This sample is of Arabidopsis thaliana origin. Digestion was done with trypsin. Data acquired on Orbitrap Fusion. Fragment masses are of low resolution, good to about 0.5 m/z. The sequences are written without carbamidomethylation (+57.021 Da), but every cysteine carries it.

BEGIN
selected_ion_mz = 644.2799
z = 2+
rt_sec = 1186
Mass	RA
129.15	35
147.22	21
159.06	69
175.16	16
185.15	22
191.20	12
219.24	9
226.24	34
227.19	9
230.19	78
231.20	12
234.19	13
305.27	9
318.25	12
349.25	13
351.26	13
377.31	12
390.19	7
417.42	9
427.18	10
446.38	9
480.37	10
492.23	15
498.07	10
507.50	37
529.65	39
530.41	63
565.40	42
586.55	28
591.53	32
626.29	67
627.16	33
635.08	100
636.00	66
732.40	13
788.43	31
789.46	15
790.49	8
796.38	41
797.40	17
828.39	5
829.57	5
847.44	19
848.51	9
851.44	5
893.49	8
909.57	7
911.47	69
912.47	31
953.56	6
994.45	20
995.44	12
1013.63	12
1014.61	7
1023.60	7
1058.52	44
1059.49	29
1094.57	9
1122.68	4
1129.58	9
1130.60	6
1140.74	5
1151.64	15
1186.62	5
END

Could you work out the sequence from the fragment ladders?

Taking the precursor at m/z 644.2799 with its charge of 2+, we get a neutral mass of 1286.545 Da.

The y ions, taken from the C-terminus, build up from water plus a proton (19.018):
y1 147.22: +128.20 = K/Q
y3 351.26: +204.04 = a gap that could be F + G, or G + M(+15.99)
y4 480.37: +129.11 = E
y? 796.38: +316.01 = a gap that could be C(+57.02) + R
y? 911.47: +115.09 = D
y? 1058.52: +147.05 = F
y? 1129.58: +71.06 = A
y? 1186.62: +57.04 = G
Subtract the last y ion from the whole peptide (MH+): 100.93 = T

From the N-terminus, the b series, with one proton (1.007) as its origin:
b2 159.06: +158.05 = a gap that could be A + S, or G + T
b3 230.19: +71.13 = A
b4 377.31: +147.12 = F
b5 492.23: +114.92 = D
b? 994.45: +502.22 = a gap, left open
Beyond the last b ion, up to the whole peptide (MH+, less water): 275.09 = a gap that could be C(+57.02) + D, or F + K/Q, or K/Q + M(+15.99)

The complement of y 351.26 lies 57.15 from b 994.45: G
The complement of y 147.22 lies 146.89 from b 994.45: perhaps F, or M(+15.99)

From these steps alone: TGAFD(316.01 Da)EG(146.89 Da)(K/Q).

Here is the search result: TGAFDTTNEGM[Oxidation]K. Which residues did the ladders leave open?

316.01: TTN, 316.138 by calculation
146.89: M[Oxidation], 147.035 by calculation
The peptide's calculated mass is 1286.545 Da.

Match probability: 0.99
Matched peaks: 635.08 [p-H2O^2], 230.19 [b3], 911.47 [y8], 159.06 [b2], 1058.52 [y9], 565.40 [y10^2], 796.38 [y7], 529.65 [y9^2], 129.15 [y1-H2O], 912.47 [y8 iso1], 1059.49 [y9 iso1], 147.22 [y1], 994.45 [b10], 797.40 [y7 iso1], 492.23 [b5], 349.25 [a4], 351.26 [y3], 377.31 [b4], 995.44 [b10 iso1], 480.37 [y4], 1129.58 [y10], 893.49 [y8-H2O], 909.57 [a9], 1130.60 [y10 iso1], 1186.62 [y11]